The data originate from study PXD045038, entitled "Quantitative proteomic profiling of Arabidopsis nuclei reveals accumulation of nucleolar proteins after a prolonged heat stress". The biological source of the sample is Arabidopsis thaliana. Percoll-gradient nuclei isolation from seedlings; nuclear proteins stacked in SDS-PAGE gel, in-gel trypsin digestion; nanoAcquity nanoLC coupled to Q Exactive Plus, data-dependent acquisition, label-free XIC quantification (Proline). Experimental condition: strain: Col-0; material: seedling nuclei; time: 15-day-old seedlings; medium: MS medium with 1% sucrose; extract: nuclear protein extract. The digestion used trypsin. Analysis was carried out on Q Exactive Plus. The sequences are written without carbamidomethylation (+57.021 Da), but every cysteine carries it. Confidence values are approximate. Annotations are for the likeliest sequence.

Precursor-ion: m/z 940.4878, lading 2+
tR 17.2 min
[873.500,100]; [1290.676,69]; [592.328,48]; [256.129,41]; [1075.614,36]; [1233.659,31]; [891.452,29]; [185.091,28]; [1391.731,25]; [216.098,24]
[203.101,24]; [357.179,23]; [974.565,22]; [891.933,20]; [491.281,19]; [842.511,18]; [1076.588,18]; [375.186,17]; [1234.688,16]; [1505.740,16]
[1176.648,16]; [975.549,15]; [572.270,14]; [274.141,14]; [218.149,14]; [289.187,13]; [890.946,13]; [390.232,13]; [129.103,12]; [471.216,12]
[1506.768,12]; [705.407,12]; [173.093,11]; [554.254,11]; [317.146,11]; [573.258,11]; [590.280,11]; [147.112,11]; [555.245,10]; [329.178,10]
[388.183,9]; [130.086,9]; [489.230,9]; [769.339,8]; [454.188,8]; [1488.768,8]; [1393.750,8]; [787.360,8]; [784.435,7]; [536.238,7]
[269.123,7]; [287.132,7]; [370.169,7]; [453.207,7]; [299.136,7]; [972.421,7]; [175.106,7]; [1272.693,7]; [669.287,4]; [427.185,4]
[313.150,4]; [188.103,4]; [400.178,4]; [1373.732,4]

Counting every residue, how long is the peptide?
Its length is 20 residues.

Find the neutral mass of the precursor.
The expression (m/z − 1.00728) × 2 evaluates to 1878.961 Da.

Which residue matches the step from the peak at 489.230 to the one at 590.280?
Measured gap 101.050 versus residue mass 101.048: a match to threonine (T).

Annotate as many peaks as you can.
* 147.112 = y1 +K
* 218.149 = y2 +A
* 289.187 = y3 +A
* 390.232 = y4 +T
* 491.281 = y5 +T
* 592.328 = y6 +T
* 705.407 = y7 +I
* 873.500 = y9 +PA
* 974.565 = y10 +T
* 1075.614 = y11 +T
* 1176.648 = y12 +T
* 1233.659 = y13 +G
* 1290.676 = y14 +G
* 1391.731 = y15 +T
* 203.101 = b2 +TT
* 274.141 = b3 +A
* 375.186 = b4 +T
* 489.230 = b5 +N
* 590.280 = b6 +T
* 129.103 = y1-H2O
* 130.086 = y1-NH3
* 1272.693 = y14-H2O
* 1373.732 = y15-H2O
* 1488.768 = y16-NH3
* 185.091 = b2-H2O
* 256.129 = b3-H2O
* 357.179 = b4-H2O
* 471.216 = b5-H2O
* 572.270 = b6-H2O
* 573.258 = b6-NH3
* 787.360 = b9-H2O
* 175.106 = a2
* 173.093 = internal-TA
* 188.103 = internal-TN-CO
* 216.098 = internal-TN
* 269.123 = internal-ATN-H2O
* 287.132 = internal-ATN
* 299.136 = internal-TNT-H2O
* 317.146 = internal-TNT
* 388.183 = internal-TATN

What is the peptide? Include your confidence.
TTATNTGGTTTPAITTTAAK
Certainty: 0.99